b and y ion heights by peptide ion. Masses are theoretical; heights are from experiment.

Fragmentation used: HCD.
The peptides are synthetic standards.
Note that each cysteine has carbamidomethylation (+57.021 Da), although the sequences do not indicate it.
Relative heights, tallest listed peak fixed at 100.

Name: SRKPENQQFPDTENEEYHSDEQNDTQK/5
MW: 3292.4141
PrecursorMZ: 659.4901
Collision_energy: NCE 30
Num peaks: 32
147.11 17 y(1)
244.14 14 b(2)
275.17 5 y(2)
372.24 4 b(3)
376.22 30 y(3)
420.72 13 b(7)++
476.90 11 b(12)+++
484.75 69 b(8)++
491.25 15 y(4)
558.28 100 b(9)++
601.26 24 y(10)++
605.29 32 y(5)
606.81 3 b(10)++
664.32 89 b(11)++
682.79 23 y(11)++
712.37 5 b(6)
714.85 30 b(12)++
733.35 10 y(6)
747.31 26 y(12)++
779.37 23 b(13)++
811.83 33 y(13)++
840.43 5 b(7)
861.36 14 y(21)+++
862.39 15 y(7)
868.85 93 y(14)++
933.37 18 y(15)++
968.49 10 b(8)
977.42 14 y(8)
983.90 14 y(16)++
1064.45 33 y(9)
1115.56 19 b(9)
1201.51 15 y(10)

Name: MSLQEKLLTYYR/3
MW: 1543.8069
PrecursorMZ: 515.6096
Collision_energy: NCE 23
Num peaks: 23
219.08 12 b(2)
301.65 5 y(4)++
332.16 1 b(3)
338.18 3 y(2)
358.19 3 y(5)++
359.18 1 b(6)++
415.73 5 b(7)++
460.22 2 b(4)
472.27 6 b(8)++
478.78 2 y(7)++
501.25 11 y(3)
522.79 3 b(9)++
543.30 7 y(8)++
589.27 2 b(5)
602.29 32 y(4)
607.33 16 y(9)++
663.87 47 y(10)++
707.39 100 y(11)++
715.38 9 y(5)
717.36 4 b(6)
828.46 3 y(6)
830.44 9 b(7)
943.53 2 b(8)

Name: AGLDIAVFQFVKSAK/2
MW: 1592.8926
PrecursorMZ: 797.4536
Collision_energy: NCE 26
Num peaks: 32
129.07 2 b(2)
147.11 17 y(1)
218.15 10 y(2)
242.15 13 b(3)
305.18 38 y(3)
357.18 100 b(4)
433.28 30 y(4)
470.26 44 b(5)
477.77 1 y(8)++
532.35 12 y(5)
541.30 44 b(6)
562.83 11 y(10)++
619.37 41 y(11)++
640.37 33 b(7)
676.88 37 y(12)++
679.41 22 y(6)
688.88 2 b(13)++
733.42 22 y(13)++
761.94 16 y(14)++
787.43 11 b(8)
807.47 31 y(7)
915.49 6 b(9)
954.54 94 y(8)
1053.61 65 y(9)
1062.56 6 b(10)
1124.65 99 y(10)
1161.63 9 b(11)
1237.73 16 y(11)
1289.73 2 b(12)
1352.76 11 y(12)
1376.76 4 b(13)
1447.79 5 b(14)

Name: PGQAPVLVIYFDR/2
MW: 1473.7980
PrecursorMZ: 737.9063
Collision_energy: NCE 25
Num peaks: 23
155.08 2 b(2)
175.12 4 y(1)
283.14 33 b(3)
354.18 51 b(4)
437.21 3 y(3)
451.23 2 b(5)
550.30 4 b(6)
561.32 6 y(9)++
596.84 2 y(10)++
600.28 7 y(4)
660.87 3 y(11)++
663.38 5 b(7)
713.36 12 y(5)
762.45 6 b(8)
812.43 8 y(6)
875.53 3 b(9)
925.51 9 y(7)
1024.58 4 y(8)
1121.64 100 y(9)
1192.67 22 y(10)
1300.69 2 b(12)
1320.73 2 y(11)
1377.75 6 y(12)

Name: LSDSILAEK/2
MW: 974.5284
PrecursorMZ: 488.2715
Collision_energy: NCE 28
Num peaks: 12
147.11 5 y(1)
201.12 24 b(2)
276.16 5 y(2)
316.15 5 b(3)
347.19 14 y(3)
403.18 5 b(4)
460.28 15 y(4)
516.27 2 b(5)
573.36 7 y(5)
660.39 22 y(6)
775.42 74 y(7)
862.45 100 y(8)